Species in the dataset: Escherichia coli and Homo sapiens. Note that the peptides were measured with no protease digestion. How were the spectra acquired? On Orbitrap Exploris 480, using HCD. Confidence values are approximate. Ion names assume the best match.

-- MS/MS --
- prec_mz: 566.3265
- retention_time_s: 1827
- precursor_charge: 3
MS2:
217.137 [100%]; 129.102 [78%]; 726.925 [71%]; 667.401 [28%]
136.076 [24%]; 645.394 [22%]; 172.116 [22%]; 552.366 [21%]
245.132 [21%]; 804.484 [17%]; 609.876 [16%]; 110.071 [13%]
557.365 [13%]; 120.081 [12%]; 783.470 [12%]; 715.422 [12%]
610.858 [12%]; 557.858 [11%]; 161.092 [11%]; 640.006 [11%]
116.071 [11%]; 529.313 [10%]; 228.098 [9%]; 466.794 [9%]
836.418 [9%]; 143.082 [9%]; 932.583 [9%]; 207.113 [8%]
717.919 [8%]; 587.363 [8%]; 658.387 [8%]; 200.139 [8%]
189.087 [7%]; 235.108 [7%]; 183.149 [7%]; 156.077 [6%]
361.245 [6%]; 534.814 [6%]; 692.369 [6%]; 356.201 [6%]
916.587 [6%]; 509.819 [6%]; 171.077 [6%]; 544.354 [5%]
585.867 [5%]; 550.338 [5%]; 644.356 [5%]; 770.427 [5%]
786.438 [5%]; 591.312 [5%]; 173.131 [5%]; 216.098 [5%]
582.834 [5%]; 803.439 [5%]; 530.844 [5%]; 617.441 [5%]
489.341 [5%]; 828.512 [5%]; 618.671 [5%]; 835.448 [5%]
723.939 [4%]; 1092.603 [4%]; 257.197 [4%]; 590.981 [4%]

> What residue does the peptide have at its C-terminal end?
Threonine, i.e. T.

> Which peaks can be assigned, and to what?
361.25 [y3+ +KLT]; 489.34 [y4+ +K]; 617.44 [y5+ +K]; 916.59 [y8+ +DAI]; 609.88 [y11++ +SSK]; 645.39 [y12++ +A]; 726.93 [y13++ +Y]; 783.47 [y14++ +I]; 245.13 [b2+ +MI]; 717.92 [y13-H2O++]; 217.14 [a2+]; 136.08 [imm Y]

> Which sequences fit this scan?
MIYASSKDAIKKKLT
Est. probability: 99%
Lower-ranked matches: none

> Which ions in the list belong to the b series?
b2.

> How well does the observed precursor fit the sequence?
Expected m/z 566.3271; deviation -1.0 ppm.

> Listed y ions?
y3, y4, y5, y8, y11, y12, y13 and y14.